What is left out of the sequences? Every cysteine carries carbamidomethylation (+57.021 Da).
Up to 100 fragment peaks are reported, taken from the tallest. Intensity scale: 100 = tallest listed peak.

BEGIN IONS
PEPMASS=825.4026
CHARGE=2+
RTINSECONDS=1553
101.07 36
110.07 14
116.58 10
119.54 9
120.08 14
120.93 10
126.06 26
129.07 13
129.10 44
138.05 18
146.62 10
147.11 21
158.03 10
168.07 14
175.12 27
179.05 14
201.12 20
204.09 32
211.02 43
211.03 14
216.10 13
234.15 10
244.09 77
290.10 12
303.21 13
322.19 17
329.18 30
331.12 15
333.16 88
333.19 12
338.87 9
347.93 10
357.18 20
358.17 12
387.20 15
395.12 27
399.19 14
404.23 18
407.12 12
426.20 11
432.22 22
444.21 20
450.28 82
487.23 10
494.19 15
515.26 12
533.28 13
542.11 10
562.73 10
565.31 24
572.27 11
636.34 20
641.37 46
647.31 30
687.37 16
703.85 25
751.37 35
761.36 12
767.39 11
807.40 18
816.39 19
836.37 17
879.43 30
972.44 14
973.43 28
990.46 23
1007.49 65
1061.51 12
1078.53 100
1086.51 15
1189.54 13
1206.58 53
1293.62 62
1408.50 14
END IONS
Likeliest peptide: GADLSQAQQDADFRK (prob. 99%)
Modified residues: none; Theoretical neutral mass: 1648.7805 Da; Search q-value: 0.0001; Termini: one end was not made by the enzyme; Order not fixed by the main ion series: G1-A2
Matched peaks: y1 = 147.11; y2 = 303.21; y3 = 450.28; y4 = 565.31; y5 = 636.34; y6 = 751.37; y7 = 879.43; y8 = 1007.49; y9 = 1078.53; y10 = 1206.58; y11 = 1293.62; y11++ = 647.31; y12++ = 703.85; y13++ = 761.36; b2 = 129.07; b3 = 244.09; b4 = 357.18; b5 = 444.21; b6 = 572.27; y1-H2O = 129.10; y8-NH3 = 990.46; y9-NH3 = 1061.51; y10-NH3 = 1189.54; b5-H2O = 426.20; a2 = 101.07; a3 = 216.10; a4 = 329.18; precursor-H2O++ = 816.39; LS internal = 201.12; immonium F = 120.08

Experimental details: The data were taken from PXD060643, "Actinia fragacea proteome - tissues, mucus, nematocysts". Sample species: Actinia fragacea. The peptides come from proteins digested with trypsin. The spectra come from Q Exactive HF, and fragmentation was by HCD.